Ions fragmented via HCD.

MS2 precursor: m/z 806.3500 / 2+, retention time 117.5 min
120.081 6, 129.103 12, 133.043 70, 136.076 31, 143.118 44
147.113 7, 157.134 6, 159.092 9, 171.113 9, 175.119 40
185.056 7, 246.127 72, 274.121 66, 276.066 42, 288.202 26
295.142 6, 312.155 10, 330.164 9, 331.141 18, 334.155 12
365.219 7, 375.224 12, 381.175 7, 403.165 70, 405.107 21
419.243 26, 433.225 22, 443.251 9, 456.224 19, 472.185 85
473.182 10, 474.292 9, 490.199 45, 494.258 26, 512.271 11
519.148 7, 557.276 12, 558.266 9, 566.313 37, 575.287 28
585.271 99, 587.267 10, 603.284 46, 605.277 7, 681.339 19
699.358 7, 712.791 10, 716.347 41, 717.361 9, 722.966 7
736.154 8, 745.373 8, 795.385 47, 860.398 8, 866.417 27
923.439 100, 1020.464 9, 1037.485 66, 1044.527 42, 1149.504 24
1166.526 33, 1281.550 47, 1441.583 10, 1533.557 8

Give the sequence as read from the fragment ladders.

The precursor is at m/z 806.3500, its charge is 2+, and its neutral mass is 1610.685 Da.

Reading from the C-terminal end, the y series starts at water plus a proton (19.018):
y1 175.119: +156.101 = R
y2 288.202: +113.083 = L/I
y3 419.243: +131.041 = M
y4 566.313: +147.070 = F
y5 681.339: +115.026 = D
y6 795.385: +114.046 = N
y7 866.417: +71.032 = A
y8 923.439: +57.022 = G
y9 1037.485: +114.046 = N
y10 1166.526: +129.041 = E
y11 1281.550: +115.024 = D
y12 1441.583: +160.033 = C(+57.02)
Difference between MH+ and the last y ion: 170.11 = a gap that could be A + V, or G + L/I

In the b series, reading runs from the N-terminus and begins at a proton (1.007):
b2 171.113: +170.106 = a gap that could be A + V, or G + L/I
b3 331.141: +160.028 = C(+57.02)

Together the steps give <gap 170.106>C[+57.0215]DENGANDFMLR, with each open stretch written as its mass. L = Leu or Ile.

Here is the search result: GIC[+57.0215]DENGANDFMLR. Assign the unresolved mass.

- GI: calculated 170.106, observed 170.106
The whole peptide comes to 1610.682 Da, against 1610.685 measured.

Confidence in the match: 99%
Fragment matches: imm F at 120.08; imm C(cam) at 133.04; a2 at 143.12; b2 at 171.11; y1 at 175.12; y2 at 288.20; b3 at 331.14; internal C[+57.0215]DE at 405.11; y3 at 419.24; internal C[+57.0215]DEN at 519.15; y4 at 566.31; y5 at 681.34; y6 at 795.39; y7 at 866.42; y8 at 923.44; y9-17 at 1020.46; y9 at 1037.49; y10-17 at 1149.50; y10 at 1166.53; y11 at 1281.55; y12 at 1441.58